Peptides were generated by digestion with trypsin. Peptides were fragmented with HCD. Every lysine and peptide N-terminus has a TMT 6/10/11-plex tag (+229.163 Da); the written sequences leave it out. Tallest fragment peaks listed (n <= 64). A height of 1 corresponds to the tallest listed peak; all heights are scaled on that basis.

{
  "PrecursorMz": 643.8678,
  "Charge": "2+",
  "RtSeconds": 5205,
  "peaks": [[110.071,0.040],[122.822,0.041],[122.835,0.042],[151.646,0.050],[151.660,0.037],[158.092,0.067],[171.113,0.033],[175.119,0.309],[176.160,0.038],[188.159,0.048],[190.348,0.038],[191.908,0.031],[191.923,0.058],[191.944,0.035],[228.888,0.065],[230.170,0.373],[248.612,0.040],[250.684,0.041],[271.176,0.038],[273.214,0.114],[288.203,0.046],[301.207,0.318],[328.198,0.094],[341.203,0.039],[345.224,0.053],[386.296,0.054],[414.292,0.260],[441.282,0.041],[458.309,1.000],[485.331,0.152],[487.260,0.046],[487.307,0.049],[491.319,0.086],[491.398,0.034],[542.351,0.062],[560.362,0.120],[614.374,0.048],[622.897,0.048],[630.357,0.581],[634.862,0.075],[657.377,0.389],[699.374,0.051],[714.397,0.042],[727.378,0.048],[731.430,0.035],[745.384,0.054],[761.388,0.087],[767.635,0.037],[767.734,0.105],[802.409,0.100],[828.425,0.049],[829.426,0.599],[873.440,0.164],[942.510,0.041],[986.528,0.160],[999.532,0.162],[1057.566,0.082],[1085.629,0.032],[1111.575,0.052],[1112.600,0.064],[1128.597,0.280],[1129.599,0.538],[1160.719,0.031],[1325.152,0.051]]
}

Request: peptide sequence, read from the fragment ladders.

The neutral mass is 1285.721 Da for the 2+ precursor at m/z 643.8678.

The y series goes from the C-terminus, and its starting value is water plus a proton (19.018):
y1 175.119: +156.101 = R
y2 288.203: +113.084 = L/I
y3 345.224: +57.021 = G
y4 458.309: +113.085 = L/I
y6 630.357: +172.048 = a gap (could be D + G, in either order)
y7 745.384: +115.027 = perhaps D
y8 802.409: +57.025 = G
y9 873.440: +71.031 = A
y10 986.528: +113.088 = L/I
Subtract the last y ion from the whole peptide (MH+): 300.20 = A with the terminal +229.16

b series | from N-terminus | start H+ (1.007):
b1 301.207: +300.200 = A with the terminal +229.16
b2 414.292: +113.085 = L/I
b3 485.331: +71.039 = A
b4 542.351: +57.020 = G
b5 657.377: +115.026 = perhaps D
b6 714.397: +57.020 = G
b7 829.426: +115.029 = D
b8 942.510: +113.084 = L/I
b9 999.532: +57.022 = G
From: last b ion; to: whole peptide (MH+ - H2O); difference: 269.19 = a gap (could be L/I + R, in either order)

These steps get as far as ALAG(115.026 Da)GDLGLR, leaving the gaps open. Leu and Ile weigh the same, so both are written L.

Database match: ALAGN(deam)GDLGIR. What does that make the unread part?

115.026: N(deam), 115.027 by calculation
Its calculated mass is 1285.719 Da, and the precursor gives 1285.721.

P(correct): 99%
Marked peaks: [(458.31, "y4"), (829.43, "b7"), (630.36, "y6"), (657.38, "b5"), (230.17, "intact tag"), (301.21, "b1"), (175.12, "y1"), (414.29, "b2"), (873.44, "y9"), (999.53, "b9"), (986.53, "y10"), (485.33, "b3"), (273.21, "a1"), (802.41, "y8"), (328.20, "y3-NH3"), (634.86, "precursor-H2O²⁺"), (158.09, "y1-NH3"), (542.35, "b4"), (386.30, "a2"), (745.38, "y7"), (345.22, "y3"), (727.38, "y7-H2O"), (288.20, "y2"), (714.40, "b6"), (441.28, "y4-NH3"), (942.51, "b8"), (271.18, "y2-NH3"), (171.11, "int LG")]